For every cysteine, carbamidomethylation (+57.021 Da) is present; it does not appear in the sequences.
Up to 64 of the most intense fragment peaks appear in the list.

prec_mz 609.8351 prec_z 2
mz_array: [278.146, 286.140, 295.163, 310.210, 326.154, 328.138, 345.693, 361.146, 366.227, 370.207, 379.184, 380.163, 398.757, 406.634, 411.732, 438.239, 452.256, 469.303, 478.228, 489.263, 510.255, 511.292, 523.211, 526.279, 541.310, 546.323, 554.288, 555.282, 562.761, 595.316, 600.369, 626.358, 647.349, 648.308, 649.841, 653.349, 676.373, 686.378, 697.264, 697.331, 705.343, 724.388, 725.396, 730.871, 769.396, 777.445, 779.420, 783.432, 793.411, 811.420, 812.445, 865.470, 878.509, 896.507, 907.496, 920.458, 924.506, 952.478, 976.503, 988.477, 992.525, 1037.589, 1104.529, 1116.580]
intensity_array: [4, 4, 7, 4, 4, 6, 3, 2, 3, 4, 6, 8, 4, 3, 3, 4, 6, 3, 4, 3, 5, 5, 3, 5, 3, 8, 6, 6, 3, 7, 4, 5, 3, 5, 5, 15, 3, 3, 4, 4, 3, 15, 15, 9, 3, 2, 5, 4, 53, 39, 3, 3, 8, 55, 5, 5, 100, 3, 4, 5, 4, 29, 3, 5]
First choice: RPWNVASLIY (99%)
Formula: C58H87N15O14; Theoretical neutral mass: 1217.6557 Da; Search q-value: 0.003; Species: Homo sapiens; Measured neutral mass: 1217.656 Da
Ions assigned:
295.163: y2
554.288: b4
653.349: b5
724.388: b6
779.420: y7
793.411: b7-H2O
811.420: b7
896.507: a8
924.506: b8
1037.589: b9

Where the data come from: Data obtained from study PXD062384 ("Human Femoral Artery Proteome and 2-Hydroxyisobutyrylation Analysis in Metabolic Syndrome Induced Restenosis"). Sampled organism(s): Homo sapiens. The proteins were cleaved with trypsin. The spectra were recorded on timsTOF Pro. Fragment m/z values are singly charged equivalents where a charge could be assigned, and as recorded otherwise.